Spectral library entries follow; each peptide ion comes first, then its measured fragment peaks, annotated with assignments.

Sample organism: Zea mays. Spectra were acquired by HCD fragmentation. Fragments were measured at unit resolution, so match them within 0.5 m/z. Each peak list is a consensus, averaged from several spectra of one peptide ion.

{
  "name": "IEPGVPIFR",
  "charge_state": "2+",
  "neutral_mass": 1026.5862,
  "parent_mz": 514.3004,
  "peakList": [[197.18, 2], [226.24, 7, "b2-NH3"], [266.67, 4, "y4(2+)"], [322.26, 2], [358.32, 2], [464.38, 1], [532.44, 100, "y4"], [631.48, 8, "y5"], [632.46, 2, "y5 isotope"], [688.53, 26, "y6"], [725.58, 1], [768.55, 3, "y7-NH3"], [785.59, 93, "y7"], [786.56, 24, "y7 isotope"], [787.60, 1], [896.62, 2, "y8-H2O"]]
}
Estimated confidence: near certain, 99%

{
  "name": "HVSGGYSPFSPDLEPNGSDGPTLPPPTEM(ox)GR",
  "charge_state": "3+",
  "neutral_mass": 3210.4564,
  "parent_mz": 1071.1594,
  "peakList": [[129.31, 5], [175.18, 5, "y1"], [213.19, 5], [237.20, 5, "b2"], [353.54, 5], [370.29, 7], [402.36, 20, "y7(2+)"], [418.66, 7], [450.90, 42, "y8(2+)"], [452.02, 5], [455.28, 6], [471.26, 8], [601.36, 7, "b6"], [639.38, 5], [642.40, 7], [670.37, 7, "b7-H2O"], [688.40, 18, "b7"], [689.40, 7], [690.38, 8], [691.31, 5], [706.41, 11, "y6"], [707.40, 5, "y6 isotope"], [708.40, 10], [709.40, 5], [726.41, 5], [739.53, 7], [786.58, 6], [793.51, 5], [794.50, 5], [803.44, 17, "y7"], [804.42, 8, "y7 isotope"], [821.55, 9, "y16(2+)"], [836.48, 53], [837.52, 29], [838.48, 9], [839.47, 7], [870.15, 10, "y17(2+)"], [883.49, 5, "y8-NH3"], [900.48, 100, "y8"], [901.50, 49, "y8 isotope"], [902.45, 11], [932.53, 10, "b9"], [933.56, 8], [943.48, 8], [944.52, 6], [1001.54, 10], [1002.66, 5], [1005.72, 5], [1013.62, 5, "y9"], [1014.57, 6], [1019.55, 17, "b10"], [1020.59, 13, "b10 isotope"], [1028.62, 5], [1054.69, 6], [1147.77, 6, "b23-H2O(2+)"], [1204.80, 5], [1211.63, 5, "y11"], [1232.58, 5], [1268.61, 7, "y12"], [1344.70, 8, "b13"], [1345.61, 6, "b13 isotope"], [1473.80, 24, "b14"], [1474.79, 17, "b14 isotope"], [1475.76, 9]]
}
Estimated confidence: near certain, 99%

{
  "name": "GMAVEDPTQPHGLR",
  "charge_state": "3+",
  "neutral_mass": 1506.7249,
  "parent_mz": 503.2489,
  "peakList": [[129.13, 12], [130.12, 8], [143.10, 31], [147.09, 6], [157.13, 7, "y1-H2O"], [159.07, 11], [161.04, 34, "a2"], [171.09, 17, "b2-H2O"], [175.11, 15, "y1"], [181.16, 8], [185.17, 6], [189.05, 33, "b2"], [199.16, 17], [201.13, 8], [223.14, 9], [227.13, 7], [240.14, 7], [251.21, 11], [260.13, 23, "b3"], [261.12, 7], [309.20, 12], [327.23, 10, "y3-H2O"], [345.38, 23, "y3"], [374.30, 7], [403.33, 9], [424.39, 7], [425.22, 6], [442.26, 6], [444.45, 9, "y8-H2O(2+)"], [453.46, 48, "y8(2+)"], [467.03, 6], [482.33, 11, "y4"], [485.40, 7], [488.44, 7], [489.35, 7], [494.48, 7], [510.99, 11, "y9(2+)"], [549.31, 8], [563.45, 7], [566.57, 7], [575.50, 10, "y10(2+)"], [579.39, 100, "y5"], [580.35, 30, "y5 isotope"], [603.39, 6, "b6"], [604.41, 9], [646.44, 7], [674.41, 9], [675.47, 14], [690.47, 7, "y6-NH3"], [692.47, 19], [706.52, 17], [707.51, 19, "y6"], [732.53, 12], [745.45, 8], [749.53, 24], [756.40, 12], [776.49, 9], [779.44, 13], [805.50, 9], [808.50, 15, "y7"], [892.48, 6], [905.57, 40, "y8"], [906.58, 20, "y8 isotope"], [1020.58, 7, "y9"]]
}
Estimated confidence: near certain, 99%